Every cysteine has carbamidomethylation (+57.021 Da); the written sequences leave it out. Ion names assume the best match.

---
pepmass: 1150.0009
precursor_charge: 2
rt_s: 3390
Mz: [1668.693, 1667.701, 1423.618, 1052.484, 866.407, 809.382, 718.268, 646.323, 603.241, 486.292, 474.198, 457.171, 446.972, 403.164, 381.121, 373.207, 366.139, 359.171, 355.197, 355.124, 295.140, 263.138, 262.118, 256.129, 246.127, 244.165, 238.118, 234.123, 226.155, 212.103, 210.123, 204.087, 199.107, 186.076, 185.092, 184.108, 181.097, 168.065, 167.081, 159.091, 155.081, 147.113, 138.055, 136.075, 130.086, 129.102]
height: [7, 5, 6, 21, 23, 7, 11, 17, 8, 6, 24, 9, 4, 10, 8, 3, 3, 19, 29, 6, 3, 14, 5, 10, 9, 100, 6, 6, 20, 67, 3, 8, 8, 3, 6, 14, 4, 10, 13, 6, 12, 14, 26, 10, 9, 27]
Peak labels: 147.113 (y1) | 244.165 (y2) | 373.207 (y3) | 486.292 (y4) | 646.323 (y5) | 809.382 (y6) | 866.407 (y7) | 1052.484 (y8) | 1423.618 (y11) | 1667.701 (y13) | 129.102 (y1-H2O) | 130.086 (y1-NH3) | 226.155 (y2-H2O) | 355.197 (y3-H2O) | 155.081 (b2-H2O) | 256.129 (b3-H2O) | 181.097 (internal TP-H2O) | 184.108 (internal PN-CO) | 199.107 (internal TP) | 212.103 (internal PN) | 234.123 (internal NF-CO) | 262.118 (internal NF) | 359.171 (internal PNF) | 381.121 (internal GYC) | 403.164 (internal CLE) | 474.198 (internal PNFD) | 603.241 (internal PNFDE) | 718.268 (internal PNFDED) | 136.075 (imm(Y)) | 159.091 (imm(W)) | 1668.693 (y13 isotope)
Likeliest peptide: ATTPNFDEDQQWGYCLEPK - almost certain
Precursor mass error: -1.2 ppm; Taxon: Mus musculus; Cleavage: one end was not made by the enzyme

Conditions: The biological material was derived from Mus musculus. Conditions of this sample: strain: CD1; material: plasma; extract: heparin-bound fraction; health: normal pancreas. Proteolysis was carried out with trypsin. Tandem mass spectra were obtained on Q Exactive.